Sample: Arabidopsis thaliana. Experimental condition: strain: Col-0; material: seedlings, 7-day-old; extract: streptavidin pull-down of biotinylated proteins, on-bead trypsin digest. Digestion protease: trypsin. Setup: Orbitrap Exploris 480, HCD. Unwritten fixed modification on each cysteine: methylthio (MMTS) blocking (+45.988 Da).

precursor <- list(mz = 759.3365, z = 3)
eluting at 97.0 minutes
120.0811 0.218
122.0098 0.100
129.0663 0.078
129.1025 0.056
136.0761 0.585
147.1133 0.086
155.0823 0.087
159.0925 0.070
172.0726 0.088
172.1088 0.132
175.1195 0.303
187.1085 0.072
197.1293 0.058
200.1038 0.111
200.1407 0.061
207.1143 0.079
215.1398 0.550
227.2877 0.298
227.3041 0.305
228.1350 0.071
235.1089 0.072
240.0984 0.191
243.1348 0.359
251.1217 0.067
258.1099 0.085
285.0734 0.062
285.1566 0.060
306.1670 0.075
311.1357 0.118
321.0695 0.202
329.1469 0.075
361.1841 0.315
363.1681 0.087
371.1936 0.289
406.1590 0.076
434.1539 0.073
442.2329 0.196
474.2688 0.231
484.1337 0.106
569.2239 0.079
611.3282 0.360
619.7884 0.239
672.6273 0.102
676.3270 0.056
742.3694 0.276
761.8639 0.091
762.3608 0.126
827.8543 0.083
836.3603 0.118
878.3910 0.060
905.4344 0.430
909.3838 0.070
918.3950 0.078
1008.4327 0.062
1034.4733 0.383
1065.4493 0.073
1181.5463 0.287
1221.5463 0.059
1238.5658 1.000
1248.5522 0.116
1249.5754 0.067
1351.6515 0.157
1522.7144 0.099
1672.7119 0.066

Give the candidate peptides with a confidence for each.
{"LEQAYCGNIGFEYMHIADR": "99%"}

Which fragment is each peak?
immonium F (120.0811); immonium Y (136.0761); int GN (172.0726); int QA-CO (172.1088); y1 (175.1195); int QA (200.1038); int NI-CO (200.1407); int AY-CO (207.1143); a2 (215.1398); int NI (228.1350); int AY (235.1089); int EQ-H2O (240.0984); b2 (243.1348); int EQ (258.1099); int GNI (285.1566); y5^2 (306.1670); int EQA-H2O (311.1357); int CGN (321.0695); int EQA (329.1469); y3 (361.1841); int QAY (363.1681); b3 (371.1936); int CGNI (434.1539); b4 (442.2329); y4 (474.2688); int YCGN (484.1337); y5 (611.3282); y10^2 (619.7884); y11^2 (676.3270); y6 (742.3694); y13^2 (761.8639); y13^2 iso1 (762.3608); y14-NH3^2 (827.8543); y14^2 (836.3603); y7 (905.4344); y15-NH3^2 (909.3838); y17-H2O^2 (1008.4327); y8 (1034.4733); y9 (1181.5463); y10-NH3 (1221.5463); y10 (1238.5658); y11 (1351.6515); y13 (1522.7144)

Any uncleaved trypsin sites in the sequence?
Missed sites: 0.